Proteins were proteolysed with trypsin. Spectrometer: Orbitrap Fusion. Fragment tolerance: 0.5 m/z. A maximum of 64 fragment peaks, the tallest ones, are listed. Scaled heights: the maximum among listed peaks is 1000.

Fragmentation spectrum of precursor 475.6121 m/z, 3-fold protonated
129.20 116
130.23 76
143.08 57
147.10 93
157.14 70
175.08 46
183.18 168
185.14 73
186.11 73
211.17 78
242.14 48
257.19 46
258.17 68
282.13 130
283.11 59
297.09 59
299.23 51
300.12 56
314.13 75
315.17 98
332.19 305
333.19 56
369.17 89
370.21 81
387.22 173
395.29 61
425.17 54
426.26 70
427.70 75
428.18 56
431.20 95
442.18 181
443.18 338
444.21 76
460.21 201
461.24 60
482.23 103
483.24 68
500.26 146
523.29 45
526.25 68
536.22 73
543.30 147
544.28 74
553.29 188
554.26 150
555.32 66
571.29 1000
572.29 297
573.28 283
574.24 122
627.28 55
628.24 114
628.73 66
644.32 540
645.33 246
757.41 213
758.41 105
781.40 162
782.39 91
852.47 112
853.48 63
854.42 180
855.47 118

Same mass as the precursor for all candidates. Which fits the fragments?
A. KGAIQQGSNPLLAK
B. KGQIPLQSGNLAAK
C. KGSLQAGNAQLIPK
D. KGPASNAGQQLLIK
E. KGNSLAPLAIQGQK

Choice E (KGNSLAPLAIQGQK).

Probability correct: 99%
Ion assignments: 147.10 (y1), 186.11 (b2), 257.19 (y2-H2O), 282.13 (b3-H2O), 300.12 (b3), 314.13 (y3-H2O), 315.17 (y3-NH3), 332.19 (y3), 369.17 (b4-H2O), 387.22 (b4), 427.70 (y8(2+)), 442.18 (y4-H2O), 443.18 (y4-NH3), 444.21 (y4-NH3 isotope), 460.21 (y4), 461.24 (y4 isotope), 482.23 (b5-H2O), 500.26 (b5), 543.30 (a6), 553.29 (b6-H2O), 571.29 (b6), 572.29 (b6 isotope), 573.28 (y5), 574.24 (y5 isotope), 627.28 (y6-NH3), 644.32 (y6), 645.33 (y6 isotope), 757.41 (y7), 758.41 (y7 isotope), 781.40 (b8), 782.39 (b8 isotope), 852.47 (b9), 853.48 (b9 isotope), 854.42 (y8), 855.47 (y8 isotope)